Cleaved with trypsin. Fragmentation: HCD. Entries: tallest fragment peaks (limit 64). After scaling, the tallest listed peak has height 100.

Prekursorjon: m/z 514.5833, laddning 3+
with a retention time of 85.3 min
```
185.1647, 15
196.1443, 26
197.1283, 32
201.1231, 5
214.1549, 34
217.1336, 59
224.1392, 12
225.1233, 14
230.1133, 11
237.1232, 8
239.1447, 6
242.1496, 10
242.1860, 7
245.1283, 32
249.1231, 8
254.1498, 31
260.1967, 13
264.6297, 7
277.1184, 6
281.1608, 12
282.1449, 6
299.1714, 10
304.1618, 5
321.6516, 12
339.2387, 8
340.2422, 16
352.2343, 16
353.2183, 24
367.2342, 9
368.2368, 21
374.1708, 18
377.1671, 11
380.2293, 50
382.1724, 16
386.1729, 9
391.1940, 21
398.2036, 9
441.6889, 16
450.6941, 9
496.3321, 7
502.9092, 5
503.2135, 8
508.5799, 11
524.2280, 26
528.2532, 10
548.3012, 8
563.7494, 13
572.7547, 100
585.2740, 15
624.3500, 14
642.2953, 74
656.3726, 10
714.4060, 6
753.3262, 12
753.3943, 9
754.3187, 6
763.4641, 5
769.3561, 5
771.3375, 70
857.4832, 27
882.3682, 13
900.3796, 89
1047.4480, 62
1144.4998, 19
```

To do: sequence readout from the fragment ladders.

The uncharged mass of the precursor at m/z 514.5833 (3+) is 1540.728 Da.

y ions in order from the C-terminus, measured from water plus a proton (19.018):
y2 304.1618: +285.1440 = a gap consistent with E + R, or V + W
y3 391.1940: +87.0322 = S
y4 528.2532: +137.0592 = H
y5 585.2740: +57.0208 = G
y6 642.2953: +57.0213 = G
y7 771.3375: +129.0422 = E
y8 900.3796: +129.0421 = E
y9 1047.4480: +147.0684 = F
y10 1144.4998: +97.0518 = P
MH+ minus the last y ion: 397.24 = an unread stretch

Reading from the N-terminal end, the b series starts at a proton (1.007):
b2 242.1496: +241.1423 = a gap consistent with L/I + Q
b3 299.1714: +57.0218 = G

Between the cleavages of b 299.1714 and y 1144.4998, by the precursor mass: 99.07 = V

Reading, N- to C-terminus: [241.1423 Da]GVPFEEGGHS[285.1440 Da] (unresolved stretches are given as masses).

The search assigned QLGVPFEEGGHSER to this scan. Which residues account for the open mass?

- QL: calculated 241.143, observed 241.1423
- ER: calculated 285.144, observed 285.1440
Its calculated mass is 1540.727 Da, and the precursor gives 1540.728.

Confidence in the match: very high
Interpreted peaks:
- int(VP), 197.13
- a2, 214.15
- int(PF-28), 217.13
- b2-18, 224.14
- b2-17, 225.12
- b2, 242.15
- int(PF), 245.13
- int(FE-28), 249.12
- int(GVP), 254.15
- y4^2, 264.63
- int(FE), 277.12
- b3-18, 281.16
- b3-17, 282.14
- b3, 299.17
- y2, 304.16
- y6^2, 321.65
- int(LGVP), 367.23
- y3-17, 374.17
- y7-18^2, 377.17
- b4-18, 380.23
- y7^2, 386.17
- y3, 391.19
- y8-18^2, 441.69
- y8^2, 450.69
- int(PFEE), 503.21
- precursor-18^3, 508.58
- y9^2, 524.23
- y4, 528.25
- y10-18^2, 563.75
- y10^2, 572.75
- y5, 585.27
- b6-18, 624.35
- y6, 642.30
- y7-18, 753.33
- b7-18, 753.39
- y7-17, 754.32
- y7, 771.34
- y8-18, 882.37
- y8, 900.38
- y9, 1047.45
- y10, 1144.50